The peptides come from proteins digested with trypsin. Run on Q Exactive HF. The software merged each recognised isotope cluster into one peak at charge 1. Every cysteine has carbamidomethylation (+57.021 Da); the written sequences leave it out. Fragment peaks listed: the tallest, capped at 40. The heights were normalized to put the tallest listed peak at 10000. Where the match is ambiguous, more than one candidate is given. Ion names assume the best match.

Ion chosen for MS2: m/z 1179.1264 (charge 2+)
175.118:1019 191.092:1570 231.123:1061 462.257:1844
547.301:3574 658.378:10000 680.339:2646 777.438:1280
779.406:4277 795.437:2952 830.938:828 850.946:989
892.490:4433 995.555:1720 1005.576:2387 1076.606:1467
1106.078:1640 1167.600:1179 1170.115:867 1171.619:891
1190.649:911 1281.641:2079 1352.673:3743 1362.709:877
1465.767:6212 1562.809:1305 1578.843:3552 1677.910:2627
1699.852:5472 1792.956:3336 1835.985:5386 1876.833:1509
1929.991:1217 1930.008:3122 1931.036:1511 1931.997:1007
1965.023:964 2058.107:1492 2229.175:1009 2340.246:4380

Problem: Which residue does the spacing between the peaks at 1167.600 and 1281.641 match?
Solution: The observed gap, 114.041, agrees with the residue mass of asparagine (N), 114.043.

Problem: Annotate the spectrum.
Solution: 462.26 = y4, 547.30 = b5-H2O, 658.38 = y6, 680.34 = b6, 777.44 = y7-H2O, 779.41 = b7, 795.44 = y7, 830.94 = y16-NH3++, 892.49 = b8, 995.56 = y9, 1005.58 = b9, 1076.61 = b10, 1106.08 = b21++, 1167.60 = y11, 1170.12 = p-H2O++, 1190.65 = b11, 1281.64 = y12, 1352.67 = y13, 1362.71 = b13, 1465.77 = y14, 1562.81 = b15, 1578.84 = y15, 1677.91 = y16, 1792.96 = y17, 1930.01 = y18, 1965.02 = b19-H2O, 2058.11 = y19

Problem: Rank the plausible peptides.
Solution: DAIKHDVILANGDTVHPVSVEK, probability 0.99

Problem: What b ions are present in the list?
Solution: b6, b7, b8, b9, b10, b11, b13, b15 and b21.

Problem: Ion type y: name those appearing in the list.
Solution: y4, y6, y7, y9, y11, y12, y13, y14, y15, y16, y17, y18 and y19.

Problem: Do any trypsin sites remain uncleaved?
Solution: Missed cleavage count: 1; located after K4.

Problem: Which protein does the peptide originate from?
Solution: Bifunctional IPC transferase and DIPP synthase (spsI2, A0ABY3YVY7), residues 98 to 119.